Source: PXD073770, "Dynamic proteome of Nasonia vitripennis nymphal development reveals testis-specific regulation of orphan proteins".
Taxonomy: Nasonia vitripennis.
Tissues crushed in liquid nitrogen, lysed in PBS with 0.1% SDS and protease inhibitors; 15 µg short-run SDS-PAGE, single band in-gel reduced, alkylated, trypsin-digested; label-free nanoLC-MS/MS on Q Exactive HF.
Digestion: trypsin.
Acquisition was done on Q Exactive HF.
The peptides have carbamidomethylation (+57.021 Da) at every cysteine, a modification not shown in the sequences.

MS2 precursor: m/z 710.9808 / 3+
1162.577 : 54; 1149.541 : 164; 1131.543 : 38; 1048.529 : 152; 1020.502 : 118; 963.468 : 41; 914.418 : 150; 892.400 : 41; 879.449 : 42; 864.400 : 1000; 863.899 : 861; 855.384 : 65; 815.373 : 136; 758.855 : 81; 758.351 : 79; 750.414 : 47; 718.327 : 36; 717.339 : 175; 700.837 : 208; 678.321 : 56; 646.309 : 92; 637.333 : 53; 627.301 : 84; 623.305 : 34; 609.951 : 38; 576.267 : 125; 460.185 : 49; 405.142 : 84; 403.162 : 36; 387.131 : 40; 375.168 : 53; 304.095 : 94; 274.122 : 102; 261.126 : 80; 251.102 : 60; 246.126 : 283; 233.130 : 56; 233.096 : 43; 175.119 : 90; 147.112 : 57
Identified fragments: 175.119 is y1 | 304.095 is b3 | 375.168 is internal-PYN | 387.131 is b4-H2O | 405.142 is b4 | 609.951 is y15(3+) | 627.301 is y10(2+) | 678.321 is y5 | 700.837 is y11(2+) | 758.351 is y12(2+) | 758.855 is y12(2+) iso1 | 815.373 is y13(2+) | 855.384 is y14-NH3(2+) | 863.899 is y14(2+) | 864.400 is y14(2+) iso1 | 914.418 is y15(2+)
Top hit: DGMTPNDFGQAYRPYNER
P(correct): 90%
Elemental formula: C91H131N27O31S; Theoretical neutral mass: 2129.9225 Da; Cleavages seen: 8 of 17; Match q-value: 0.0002; From protein: RNA helicase (A0A7M7GA21); Protein positions: 113-130; Observed mass: 2129.921 Da; Residues whose order the peaks leave open: D1-M3, G9-R13, P14-E17